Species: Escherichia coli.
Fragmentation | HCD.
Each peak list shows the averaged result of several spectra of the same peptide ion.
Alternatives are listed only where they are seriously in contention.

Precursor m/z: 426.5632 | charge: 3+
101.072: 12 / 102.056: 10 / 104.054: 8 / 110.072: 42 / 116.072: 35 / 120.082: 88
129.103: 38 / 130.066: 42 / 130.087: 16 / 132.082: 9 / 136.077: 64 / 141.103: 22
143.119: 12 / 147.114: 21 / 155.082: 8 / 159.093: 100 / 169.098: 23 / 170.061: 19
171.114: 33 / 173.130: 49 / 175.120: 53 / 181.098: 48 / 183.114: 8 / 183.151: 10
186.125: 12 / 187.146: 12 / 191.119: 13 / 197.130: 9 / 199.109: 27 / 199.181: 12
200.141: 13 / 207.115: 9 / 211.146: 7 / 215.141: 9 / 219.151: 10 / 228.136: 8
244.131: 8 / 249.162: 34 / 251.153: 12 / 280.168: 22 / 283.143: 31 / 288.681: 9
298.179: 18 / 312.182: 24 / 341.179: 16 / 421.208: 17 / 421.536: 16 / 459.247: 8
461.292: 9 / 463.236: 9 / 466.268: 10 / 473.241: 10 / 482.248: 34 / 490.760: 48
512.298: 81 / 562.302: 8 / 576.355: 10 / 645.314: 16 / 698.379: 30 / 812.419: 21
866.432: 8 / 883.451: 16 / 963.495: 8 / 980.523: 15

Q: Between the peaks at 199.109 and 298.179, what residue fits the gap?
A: The gap is 99.070, which matches valine (V), residue mass 99.068.

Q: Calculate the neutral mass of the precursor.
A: It comes to 1276.668 Da, via (m/z − 1.00728) × 3.

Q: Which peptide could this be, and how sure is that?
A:
1) PTVPANWSLHR (prob. 0.99)

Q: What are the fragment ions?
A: 175.120 = y1 | 312.182 = y2 | 512.298 = y4 | 698.379 = y5 | 812.419 = y6 | 883.451 = y7 | 980.523 = y8 | 490.760 = y8 2+ | 199.109 = b2 | 298.179 = b3 | 466.268 = b5 | 341.179 = y5-NH3 2+ | 866.432 = y7-NH3 | 963.495 = y8-NH3 | 482.248 = y8-NH3 2+ | 181.098 = b2-H2O | 280.168 = b3-H2O | 562.302 = b6-H2O | 171.114 = a2 | 141.103 = int. PA-CO | 169.098 = int. PA | 197.130 = int. VP | 251.153 = int. LH | 283.143 = int. PAN | 110.072 = immonium H | 159.093 = immonium W

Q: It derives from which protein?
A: Ribosomal RNA small subunit methyltransferase D (rsmD, P0ADX9), residues 165 to 175.

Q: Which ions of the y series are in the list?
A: y1, y2, y4, y5, y6, y7 and y8.